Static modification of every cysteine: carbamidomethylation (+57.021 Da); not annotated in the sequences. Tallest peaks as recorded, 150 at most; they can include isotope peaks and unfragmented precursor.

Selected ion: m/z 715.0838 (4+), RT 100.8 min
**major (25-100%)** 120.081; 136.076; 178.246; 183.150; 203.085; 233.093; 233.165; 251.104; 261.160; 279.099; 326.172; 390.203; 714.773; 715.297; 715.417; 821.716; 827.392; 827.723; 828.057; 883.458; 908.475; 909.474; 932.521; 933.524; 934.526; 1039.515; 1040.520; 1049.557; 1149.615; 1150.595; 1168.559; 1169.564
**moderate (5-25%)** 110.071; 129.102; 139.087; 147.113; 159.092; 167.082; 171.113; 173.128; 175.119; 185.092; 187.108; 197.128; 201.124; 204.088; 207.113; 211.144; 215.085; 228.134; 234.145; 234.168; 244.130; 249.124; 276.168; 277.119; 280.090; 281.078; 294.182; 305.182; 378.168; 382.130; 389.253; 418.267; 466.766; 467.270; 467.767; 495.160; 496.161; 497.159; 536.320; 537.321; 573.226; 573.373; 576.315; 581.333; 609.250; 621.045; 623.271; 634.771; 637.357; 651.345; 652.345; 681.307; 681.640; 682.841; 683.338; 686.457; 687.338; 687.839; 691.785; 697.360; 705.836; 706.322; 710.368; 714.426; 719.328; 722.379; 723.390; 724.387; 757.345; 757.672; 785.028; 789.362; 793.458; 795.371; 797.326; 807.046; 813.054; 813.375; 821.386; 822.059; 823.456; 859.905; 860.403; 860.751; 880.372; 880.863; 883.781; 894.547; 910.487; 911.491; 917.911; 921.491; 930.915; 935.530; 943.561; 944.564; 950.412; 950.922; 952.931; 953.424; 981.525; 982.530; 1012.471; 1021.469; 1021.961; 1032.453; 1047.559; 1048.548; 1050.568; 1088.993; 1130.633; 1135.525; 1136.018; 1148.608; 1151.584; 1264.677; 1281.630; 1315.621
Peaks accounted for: 147.113 y(1) +K | 234.145 y(2) +S | 305.182 y(3) +A | 418.267 y(4) +I | 581.333 y(5) +Y | 710.368 y(6) +E | 823.456 y(7) +L | 981.525 y(9) +AS | 1264.677 y(12) +PSV | 795.371 y(15)^2 +TD(+37.95)A | 859.905 y(16)^2 +E | 952.931 y(18)^2 +AD | 1021.469 y(19)^2 +H | 681.307 y(19)^3 | 1135.525 y(21)^2 +DL | 757.345 y(21)^3 | 827.392 y(23)^3 +PI | 279.099 b(2) +YD | 378.168 b(3) +V | 797.326 b(14)^2 | 129.102 y(1)-H2O | 201.124 y(4)-NH3^2 | 1149.615 y(11)-H2O | 1150.595 y(11)-NH3 | 880.372 b(16)-H2O^2 | 251.104 a(2) | 326.172 internal PID | 576.315 internal PIDLH | 110.071 imm H | 136.076 imm Y | 681.640 y(19)^3 13C | 757.672 y(21)^3 13C | 827.723 y(23)^3 13C | 828.057 y(23)^3 13C2 | 860.403 y(16)^2 13C | 982.530 y(9) 13C | 1136.018 y(21)^2 13C
Call: YDVPIDLHADETDAPSVASLEYIASK and a calcium ion in place of two protons (+37.947 Da), position not fixed by the fragments
Estimated probability: 90%
Neutral mass: 2856.306 Da

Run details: The sample comes from Moorella thermoacetica ATCC 39073. Conditions of this sample: strain: ATCC 39073. Protease: trypsin. Data were collected with HCD fragmentation on Orbitrap Fusion Lumos.